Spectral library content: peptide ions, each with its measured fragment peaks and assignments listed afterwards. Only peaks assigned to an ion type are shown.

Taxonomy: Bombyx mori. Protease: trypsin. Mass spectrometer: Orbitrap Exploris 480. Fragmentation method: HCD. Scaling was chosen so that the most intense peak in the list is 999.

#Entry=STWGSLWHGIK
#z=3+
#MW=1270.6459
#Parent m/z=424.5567
idx,Product m/z,Intensity,annotation
1,145.061,34,internal GS
2,147.113,172,y1
3,159.092,999,imm. W
4,161.092,399,a2
5,171.078,24,b2-H2O
6,189.087,178,b2
7,195.089,52,internal HG
8,227.643,28,y4++
9,244.109,50,internal WG
10,260.198,27,y2
11,296.151,20,internal WH-CO
12,308.173,47,internal HGI
13,317.219,148,y3
14,324.147,60,internal WH
15,331.141,31,internal WGS
16,377.226,38,y6++
17,420.740,36,y7++
18,436.270,24,y4-H2O
19,449.252,117,y8++
20,454.278,222,y4
21,494.253,35,internal LWHG
22,533.776,152,y9-NH3++
23,542.291,27,y9++
24,640.358,195,y5
25,753.440,82,y6
26,840.475,58,y7
27,879.490,20,y8-H2O
28,880.474,25,y8-NH3
29,897.492,208,y8
//
Assignment confidence: 99%

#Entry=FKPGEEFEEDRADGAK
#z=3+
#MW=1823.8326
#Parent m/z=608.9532
idx,Product m/z,Intensity,annotation
1,155.082,192,internal PG
2,187.072,52,internal GE
3,218.150,50,y2
4,259.145,53,b2-NH3
5,275.172,269,y3
6,276.172,236,b2
7,284.125,201,internal PGE
8,316.114,53,internal GEE
9,366.687,34,y7++
10,390.199,54,y4
11,413.167,177,internal PGEE
12,517.230,179,y14+++
13,559.930,43,y15+++
14,569.262,55,y10++
15,600.310,34,y6-NH3
16,617.338,89,y6
17,633.785,58,y11++
18,698.306,71,y12++
19,726.817,265,y13++
20,732.368,63,y7
21,766.339,141,y14-H2O++
22,775.343,999,y14++
23,861.405,117,y8
24,990.450,153,y9
25,1137.518,195,y10
26,1266.561,95,y11
27,1395.600,36,y12
28,1452.630,119,y13
//
Assignment confidence: 99%

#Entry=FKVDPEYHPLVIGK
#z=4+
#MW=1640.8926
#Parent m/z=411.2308
idx,Product m/z,Intensity,annotation
1,183.150,314,internal PL-CO
2,186.124,264,y2-H2O
3,187.109,145,y2-NH3
4,199.108,185,internal PE-CO
5,204.135,999,y2
6,211.145,406,internal PL
7,215.103,107,internal VD
8,227.103,259,internal PE
9,235.119,83,internal HP
10,245.637,424,b4++
11,259.144,69,b2-NH3
12,273.135,251,internal YH-CO
13,276.171,373,b2
14,301.130,629,internal YH
15,310.213,409,internal PLV
16,313.716,254,y6++
17,317.219,530,y3
18,343.199,305,internal KVD
19,375.237,226,b3
20,382.246,135,y7++
21,384.888,117,y10+++
22,390.165,74,internal PEY
23,416.288,262,y4
24,423.299,106,internal PLVI
25,430.174,110,internal EYH
26,490.268,415,b4
27,508.746,92,b8++
28,519.295,153,y9-H2O++
29,527.228,179,internal PEYH
30,576.827,140,y10++
31,577.327,148,y10++ isotope
32,626.426,945,y6
33,737.365,73,internal PEYHPL
34,1016.483,78,b8
//
Assignment confidence: 99%